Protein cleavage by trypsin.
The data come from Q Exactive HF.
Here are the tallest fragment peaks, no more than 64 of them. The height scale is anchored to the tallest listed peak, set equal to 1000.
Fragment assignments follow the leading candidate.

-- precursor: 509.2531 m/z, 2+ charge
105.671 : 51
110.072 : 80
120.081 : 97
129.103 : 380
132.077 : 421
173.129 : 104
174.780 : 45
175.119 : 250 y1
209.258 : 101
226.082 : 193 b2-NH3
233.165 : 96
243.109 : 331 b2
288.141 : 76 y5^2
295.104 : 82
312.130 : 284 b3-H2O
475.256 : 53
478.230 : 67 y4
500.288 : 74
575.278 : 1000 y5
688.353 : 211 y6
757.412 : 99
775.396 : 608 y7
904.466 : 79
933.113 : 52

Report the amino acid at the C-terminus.
R (arginine).

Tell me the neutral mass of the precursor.
1016.492 Da, from (m/z − 1.00728) × 2.

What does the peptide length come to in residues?
9 amino acid residues.

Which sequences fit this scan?
NQSLPSSER - secure, 99%

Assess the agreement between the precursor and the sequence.
The calculated value is m/z 509.2516, and the resulting error is +2.9 ppm.